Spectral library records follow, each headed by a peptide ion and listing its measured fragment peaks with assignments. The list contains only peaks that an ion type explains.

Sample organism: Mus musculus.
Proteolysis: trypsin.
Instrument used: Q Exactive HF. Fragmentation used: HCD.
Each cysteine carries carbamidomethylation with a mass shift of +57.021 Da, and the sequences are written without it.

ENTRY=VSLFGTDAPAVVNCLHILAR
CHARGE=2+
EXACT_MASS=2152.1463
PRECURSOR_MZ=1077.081
m/z, intensité, attribution
175.119, 119, y1
201.123, 54, int(SL)
246.156, 47, y2
268.164, 26, int(PAV)
282.180, 122, b3-H2O
300.193, 32, b3
359.239, 109, y3
421.174, 58, int(FGTD)
472.326, 61, y4
609.383, 65, y5
681.887, 60, y12^2+
717.399, 28, y13^2+
722.469, 34, y6
773.377, 66, b8-H2O
791.385, 24, b8
882.496, 61, y7
927.474, 26, y17^2+
984.021, 28, y18^2+
996.542, 193, y8
1068.553, 28, precursor-NH3^2+
1095.609, 234, y9
1157.603, 36, b12
1194.671, 97, y10
1265.713, 68, y11
1345.728, 32, y12-NH3
1362.767, 999, y12
1433.808, 217, y13
1548.822, 144, y14
1649.848, 47, y15
1681.854, 29, b16
1706.892, 142, y16
1794.933, 31, b17
1853.971, 39, y17
END
ID confidence: secure, 99%

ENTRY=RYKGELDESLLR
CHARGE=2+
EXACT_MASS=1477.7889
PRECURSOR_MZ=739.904
m/z, intensité, attribution
112.087, 122, immonium R-NH3
129.111, 70, a1
136.076, 116, immonium Y
157.108, 188, y1-H2O
158.092, 86, y1-NH3
175.118, 676, y1
201.123, 96, int(SL)
488.317, 267, y4
617.360, 750, y5
634.333, 95, b5
730.889, 260, precursor-H2O^2+
731.389, 999, precursor-NH3^2+
845.468, 97, y7
862.438, 619, b7
991.482, 196, b8
1031.533, 115, y9
1078.502, 79, b9
1276.676, 198, a11
1304.673, 194, b11
1322.678, 167, y11
END
ID confidence: secure, 99%

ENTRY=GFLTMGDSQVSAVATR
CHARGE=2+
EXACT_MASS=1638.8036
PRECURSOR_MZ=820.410
m/z, intensité, attribution
120.081, 252, immonium F
159.112, 85, int(VS-CO)
173.091, 37, int(AT)
175.119, 182, y1
177.102, 163, a2
187.108, 107, int(VS)
187.143, 77, int(LT-CO)
197.128, 62, int(LT-H2O)
205.097, 293, b2
215.139, 150, int(LT)
228.133, 37, int(QV)
233.096, 68, int(TM)
233.164, 99, int(FL-CO)
240.134, 56, int(VSA-H2O)
258.144, 64, int(VSA)
261.160, 71, int(FL)
276.166, 74, y2
318.180, 123, b3
347.203, 278, y3
401.217, 112, b4-H2O
419.230, 174, b4
446.270, 75, y4
517.309, 92, y5
532.255, 76, b5-H2O
604.340, 364, y6
611.291, 35, y12^2+
703.415, 198, y7
811.398, 52, precursor-H2O^2+
831.466, 176, y8
918.501, 463, y9
1033.534, 241, y10
1072.550, 64, y11-H2O
1073.523, 54, y11-NH3
1090.548, 999, y11
1221.587, 511, y12
1276.596, 45, b13-NH3
1322.637, 405, y13
END
ID confidence: secure, 99%

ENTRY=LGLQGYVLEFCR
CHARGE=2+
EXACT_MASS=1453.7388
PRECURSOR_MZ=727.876
m/z, intensité, attribution
101.071, 125, immonium Q
102.055, 15, immonium E
120.081, 31, immonium F
136.076, 53, immonium Y
143.118, 76, a2
158.092, 26, y1-NH3
171.112, 136, b2
175.119, 97, y1
186.087, 41, int(QG)
214.154, 40, int(LQ-CO)
215.138, 19, int(LE-CO)
221.091, 22, int(GY)
225.123, 38, int(LE-H2O)
242.150, 171, int(LQ)
243.132, 23, int(LE)
284.196, 107, b3
299.171, 90, int(GLQ)
318.123, 36, y2-NH3
320.160, 33, int(GYV)
335.149, 68, y2
349.150, 42, int(QGY)
356.192, 38, int(GLQG)
395.230, 21, b4-NH3
412.253, 44, b4
452.250, 22, b5-NH3
465.189, 34, y3-NH3
482.218, 248, y3
577.277, 139, y9-H2O^2+
593.254, 16, y4-H2O
594.237, 18, y4-NH3
604.344, 29, a6
611.260, 269, y4
632.336, 15, b6
707.319, 20, y5-NH3
719.367, 20, precursor-NH3^2+
724.344, 524, y5
731.413, 18, b7
823.412, 468, y6
986.475, 295, y7
1043.497, 999, y8
1153.538, 19, y9-H2O
1154.530, 144, y9-NH3
1171.555, 256, y9
1284.638, 15, y10
1341.658, 65, y11
END
ID confidence: secure, 99%

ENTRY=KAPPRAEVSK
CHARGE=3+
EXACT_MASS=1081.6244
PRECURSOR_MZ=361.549
m/z, intensité, attribution
84.082, 999, immonium K-NH3
129.103, 657, y1-H2O
130.087, 167, y1-NH3
147.113, 190, y1
183.113, 100, b2-NH3
234.144, 142, y2
355.877, 113, precursor-NH3^3+
393.729, 117, y7^2+
442.254, 667, y8^2+
477.770, 388, y9^2+
786.453, 124, y7
END
ID confidence: secure, 99%